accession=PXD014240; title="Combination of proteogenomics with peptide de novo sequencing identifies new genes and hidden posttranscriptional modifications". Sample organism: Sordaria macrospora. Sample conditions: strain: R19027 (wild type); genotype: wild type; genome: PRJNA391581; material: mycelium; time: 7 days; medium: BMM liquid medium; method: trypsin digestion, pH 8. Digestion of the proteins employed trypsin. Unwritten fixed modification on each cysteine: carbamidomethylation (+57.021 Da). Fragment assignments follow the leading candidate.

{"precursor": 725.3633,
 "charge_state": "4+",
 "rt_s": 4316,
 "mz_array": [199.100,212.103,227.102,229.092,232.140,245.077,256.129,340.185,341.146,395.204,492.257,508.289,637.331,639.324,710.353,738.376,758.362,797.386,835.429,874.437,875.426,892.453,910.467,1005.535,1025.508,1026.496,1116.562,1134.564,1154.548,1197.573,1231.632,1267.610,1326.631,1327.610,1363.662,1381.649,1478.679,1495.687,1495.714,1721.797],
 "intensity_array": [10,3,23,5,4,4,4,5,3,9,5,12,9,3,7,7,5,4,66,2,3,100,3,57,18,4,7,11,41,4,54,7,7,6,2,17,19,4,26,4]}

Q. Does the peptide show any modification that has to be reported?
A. No, there is none to report.

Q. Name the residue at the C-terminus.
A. That is arginine (R).

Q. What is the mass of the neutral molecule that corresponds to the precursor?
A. M = (m/z − 1.00728) × 4 = 2897.424 Da.

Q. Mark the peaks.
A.
- 212.103: internal NP
- 227.102: internal PE
- 229.092: internal NN
- 232.140: y2
- 245.077: internal DE
- 256.129: internal APS
- 340.185: internal PEL
- 341.146: internal NPE
- 395.204: y3
- 492.257: internal PSAVH
- 508.289: y4
- 637.331: y5
- 639.324: internal PSAVHF
- 738.376: y6
- 835.429: y7
- 874.437: y8-H2O
- 875.426: y8-NH3
- 892.453: y8
- 1005.535: y9
- 1116.562: y10-H2O
- 1134.564: y10
- 1197.573: b12
- 1231.632: y11
- 1326.631: b13
- 1363.662: y25^2

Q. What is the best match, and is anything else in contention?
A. TAPSAVHFASLDEINNPELGPTELYGR
Est. probability: 0.99

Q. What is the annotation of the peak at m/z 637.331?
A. The peak at m/z 637.331 is the ion y5, which here means the last 5 residues (ELYGR), charge 1+.

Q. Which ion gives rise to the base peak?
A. It is y8 at m/z 892.453: the last 8 residues (GPTELYGR), charge 1+.

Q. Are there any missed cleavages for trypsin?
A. Count: 0.

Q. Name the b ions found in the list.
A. b12 and b13.